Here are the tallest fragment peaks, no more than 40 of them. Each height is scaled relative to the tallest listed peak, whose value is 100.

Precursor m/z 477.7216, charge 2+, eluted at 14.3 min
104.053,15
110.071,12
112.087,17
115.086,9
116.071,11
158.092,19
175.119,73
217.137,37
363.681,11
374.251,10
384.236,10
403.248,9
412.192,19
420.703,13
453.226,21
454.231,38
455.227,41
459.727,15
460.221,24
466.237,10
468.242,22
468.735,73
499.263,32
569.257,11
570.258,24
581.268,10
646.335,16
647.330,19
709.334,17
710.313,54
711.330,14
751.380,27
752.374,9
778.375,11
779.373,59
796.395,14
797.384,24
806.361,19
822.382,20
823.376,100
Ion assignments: {"175.119": "y1", "710.313": "y5", "217.137": "a2", "806.361": "y6-NH3", "158.092": "y1-NH3", "112.087": "imm R-NH3", "104.053": "imm M", "466.237": "y3", "581.268": "y4"}
Proposed sequence: MIEDQYR
ID confidence: high, 98%
Not ruled out: none found
Modified residues: none
Formula: C40H63N11O14S
Monoisotopic mass: 953.4277 Da
Precursor error: +1.0 ppm
Share of listed intensity explained: 26%
Bond coverage: 4 of 6
Organism: Akkermansia muciniphila
Measured neutral mass: 953.429 Da
Residues the ladder does not order: M1-I2, Q5-Y6
Looks chimeric with: LNRDFMR (2+, m/z 476.25): b3 384.236, y3 453.226, b4 499.263, b5 646.335

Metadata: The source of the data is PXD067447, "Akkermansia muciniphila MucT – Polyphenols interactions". Sample from Akkermansia muciniphila ATCC BAA-835. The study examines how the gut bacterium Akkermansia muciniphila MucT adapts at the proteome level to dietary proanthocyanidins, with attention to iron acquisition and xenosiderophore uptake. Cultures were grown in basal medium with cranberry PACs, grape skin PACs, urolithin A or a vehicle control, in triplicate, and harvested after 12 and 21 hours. The sample: strain: MucT (ATCC BAA-835); material: cells; medium: basal medium; treatment: vehicle control; time: 21 h. The proteins were cleaved with trypsin. MS2 spectra: HCD, acquired on Orbitrap Exploris 480.